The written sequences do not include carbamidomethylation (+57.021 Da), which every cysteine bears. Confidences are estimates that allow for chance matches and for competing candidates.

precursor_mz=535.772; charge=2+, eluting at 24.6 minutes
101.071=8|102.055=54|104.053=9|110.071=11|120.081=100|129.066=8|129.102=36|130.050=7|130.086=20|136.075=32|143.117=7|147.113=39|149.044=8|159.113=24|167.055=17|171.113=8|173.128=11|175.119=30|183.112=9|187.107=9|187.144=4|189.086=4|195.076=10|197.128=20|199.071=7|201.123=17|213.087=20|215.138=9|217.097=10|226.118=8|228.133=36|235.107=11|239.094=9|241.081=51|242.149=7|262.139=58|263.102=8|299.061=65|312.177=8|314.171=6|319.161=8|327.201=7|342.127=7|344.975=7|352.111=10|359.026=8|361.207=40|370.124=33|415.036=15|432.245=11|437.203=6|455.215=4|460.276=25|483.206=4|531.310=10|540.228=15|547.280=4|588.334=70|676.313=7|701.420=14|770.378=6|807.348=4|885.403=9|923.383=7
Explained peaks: 588.33 (y6), 262.14 (y2), 102.06 (immonium E), 241.08 (b2), 361.21 (y3), 147.11 (y1), 228.13 (int(GAV)), 129.10 (y1-18), 370.12 (b3), 460.28 (y4), 130.09 (y1-17), 213.09 (a2), 540.23 (b5), 701.42 (y7), 352.11 (b3-18), 531.31 (y5), 101.07 (immonium Q), 242.15 (int(LGA)), 327.20 (int(GAVV)), 342.13 (a3), 314.17 (int(VVD)), 483.21 (b4), 455.22 (a4)
Assignment: (-17.03)-QEELGAVVDK - 0.99
Modifications: cyclisation to pyroglutamate on the N-terminus; Formula: C46H75N11O18; Share of listed intensity explained: 50%; Bonds covered: 8 of 9; Source protein: Huntingtin-interacting protein 1-related protein (HIP1R, O75146); Protein positions: 776-785; Taxon: Homo sapiens; Measured neutral mass: 1069.529 Da; Residues the ladder does not order: Q1-E2

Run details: Organism: Homo sapiens. Experimental condition: run type: fraction series; material: post-mortem brain tissue; clinical group: dementia; fraction: ERLIC fraction 17. The protease used was trypsin. Fragmentation mode: HCD.